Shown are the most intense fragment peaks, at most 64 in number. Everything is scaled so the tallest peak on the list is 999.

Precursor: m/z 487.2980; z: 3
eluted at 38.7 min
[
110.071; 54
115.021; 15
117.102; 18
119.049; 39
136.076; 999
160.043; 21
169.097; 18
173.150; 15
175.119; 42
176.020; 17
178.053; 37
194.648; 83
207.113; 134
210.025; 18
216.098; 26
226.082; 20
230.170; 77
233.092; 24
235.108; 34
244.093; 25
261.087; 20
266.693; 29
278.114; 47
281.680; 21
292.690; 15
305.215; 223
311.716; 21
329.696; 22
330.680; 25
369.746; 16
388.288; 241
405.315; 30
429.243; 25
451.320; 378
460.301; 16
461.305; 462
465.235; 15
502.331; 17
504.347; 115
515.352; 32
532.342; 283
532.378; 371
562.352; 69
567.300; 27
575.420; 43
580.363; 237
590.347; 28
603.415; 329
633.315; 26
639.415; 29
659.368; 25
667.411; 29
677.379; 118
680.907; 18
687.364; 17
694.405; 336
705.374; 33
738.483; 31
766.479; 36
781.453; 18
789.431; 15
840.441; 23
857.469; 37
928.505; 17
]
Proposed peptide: VK[+304.2071]AYNEK[+304.2071] - near certain
Modifications: a TMTpro tag on K2 and a TMTpro tag on K7
Elemental formula: C54[13C]14H112N12[15N]4O18
Organism: Mus musculus
Order not shown by the fragments: none
Fragment matches: immonium Y 136.076, y1 451.320, b2 532.378, y3 694.405, b3 603.415, y2 580.363, cleaved tag 305.215, internal AY-28 207.113, y3-17 677.379, internal K[+304.2071]A 504.347, y2-18 562.352, internal YN 278.114, a3 575.420, y4 857.469, b4 766.479, internal AY 235.108, b2-17 515.352, a4 738.483, b2^2+ 266.693, internal K[+304.2071]AY 667.411, internal NE-28 216.098, y4^2+ 429.243, internal NE 244.093, y4-17 840.441, y2-18^2+ 281.680, internal NE-18 226.082, internal K[+304.2071]AYN 781.453, y6^2+ 680.907, y5 928.505

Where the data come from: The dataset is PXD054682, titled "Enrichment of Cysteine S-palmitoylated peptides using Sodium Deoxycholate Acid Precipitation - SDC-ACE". Species in the dataset: Acyrthosiphon pisum and Mus musculus. Experimental condition: material: tissue membrane protein fraction (pooled TMT mix of six tissues); tmt channels: kidney, heart, brain, liver, brown adipose tissue, white adipose tissue (2 replicates each), tissue mixture; extract: SDC-ACE enriched de-palmitoylated peptides; method: TMTpro labelling, high pH RP fractionation, Orbitrap Exploris 480, HCD; fraction: high pH fraction 04. The protease here was trypsin. Precursor fragmentation: HCD.